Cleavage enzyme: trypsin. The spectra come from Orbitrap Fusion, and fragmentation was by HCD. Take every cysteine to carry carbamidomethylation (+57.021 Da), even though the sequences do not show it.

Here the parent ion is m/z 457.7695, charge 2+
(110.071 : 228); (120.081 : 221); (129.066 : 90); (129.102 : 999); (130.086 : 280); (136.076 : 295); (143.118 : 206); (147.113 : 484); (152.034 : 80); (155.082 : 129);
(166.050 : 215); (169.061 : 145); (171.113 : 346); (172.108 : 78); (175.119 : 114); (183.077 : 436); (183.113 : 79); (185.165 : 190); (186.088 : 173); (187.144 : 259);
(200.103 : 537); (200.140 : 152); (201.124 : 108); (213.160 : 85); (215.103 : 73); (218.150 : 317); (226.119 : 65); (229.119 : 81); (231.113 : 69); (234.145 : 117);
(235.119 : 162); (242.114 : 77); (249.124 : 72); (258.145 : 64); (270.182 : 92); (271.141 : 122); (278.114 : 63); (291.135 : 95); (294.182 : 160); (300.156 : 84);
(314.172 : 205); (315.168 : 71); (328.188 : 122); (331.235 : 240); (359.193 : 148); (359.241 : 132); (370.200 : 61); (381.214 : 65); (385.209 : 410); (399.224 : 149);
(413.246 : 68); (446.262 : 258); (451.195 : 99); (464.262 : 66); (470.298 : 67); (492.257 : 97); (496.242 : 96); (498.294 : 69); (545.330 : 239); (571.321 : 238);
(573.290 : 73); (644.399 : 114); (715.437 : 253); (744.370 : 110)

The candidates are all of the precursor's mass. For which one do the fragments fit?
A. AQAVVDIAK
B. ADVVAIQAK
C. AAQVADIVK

A, AQAVVDIAK. Ion types: b and y; matched: 9 for A, 3 for B and 4 for C.

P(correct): 99%
Ions assigned: 129.102 = y1-H2O, 130.086 = y1-NH3, 147.113 = y1, 172.108 = a2, 183.077 = b2-NH3, 200.103 = b2, 200.140 = y2-H2O, 201.124 = y2-NH3, 218.150 = y2, 270.182 = internal-AVV, 271.141 = b3, 300.156 = internal-DIA, 314.172 = internal-VVD, 328.188 = internal-VDI, 331.235 = y3, 385.209 = internal-AVVD, 399.224 = internal-VDIA, 413.246 = y8-H2O(2+), 446.262 = y4, 545.330 = y5, 644.399 = y6, 715.437 = y7